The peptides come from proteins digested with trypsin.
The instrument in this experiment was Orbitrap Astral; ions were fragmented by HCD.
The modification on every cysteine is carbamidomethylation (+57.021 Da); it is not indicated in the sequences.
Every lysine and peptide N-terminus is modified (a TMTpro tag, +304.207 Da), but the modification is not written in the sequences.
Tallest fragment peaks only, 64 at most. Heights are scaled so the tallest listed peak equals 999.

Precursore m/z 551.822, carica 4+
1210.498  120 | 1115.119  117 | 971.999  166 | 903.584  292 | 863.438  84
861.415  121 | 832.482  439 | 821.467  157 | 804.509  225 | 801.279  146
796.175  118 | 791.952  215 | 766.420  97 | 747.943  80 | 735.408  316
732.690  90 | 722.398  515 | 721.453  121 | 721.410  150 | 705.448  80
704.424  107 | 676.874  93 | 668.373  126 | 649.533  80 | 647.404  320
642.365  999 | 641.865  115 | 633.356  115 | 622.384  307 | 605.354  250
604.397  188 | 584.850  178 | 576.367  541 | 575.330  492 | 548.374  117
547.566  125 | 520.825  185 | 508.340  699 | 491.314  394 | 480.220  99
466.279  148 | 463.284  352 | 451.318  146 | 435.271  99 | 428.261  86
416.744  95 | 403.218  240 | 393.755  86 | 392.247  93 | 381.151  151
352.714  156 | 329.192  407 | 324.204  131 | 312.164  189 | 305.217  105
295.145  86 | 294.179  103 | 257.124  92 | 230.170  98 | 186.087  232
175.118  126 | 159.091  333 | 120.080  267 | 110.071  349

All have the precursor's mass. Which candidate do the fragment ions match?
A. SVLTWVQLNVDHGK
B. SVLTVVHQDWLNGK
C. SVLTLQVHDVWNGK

B
b and y ion matches: 6 for A, 14 for B and 8 for C.

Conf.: 0.99
Fragment matches: 642.365 b9(2+) | 508.340 y2 | 491.314 b2 | 110.071 imm. H | 159.091 imm. W | 735.408 b10(2+) | 622.384 y3 | 903.584 b6 | 605.354 y3-17 | 804.509 b5 | 791.952 b11(2+) | 604.397 b3 | 520.825 b7(2+) | 584.850 b8(2+) | 381.151 internal HQD | 451.318 y1 | 547.566 precursor-17(4+) | 633.356 b9-18(2+) | 480.220 internal VHQD | 392.247 b1 | 705.448 b4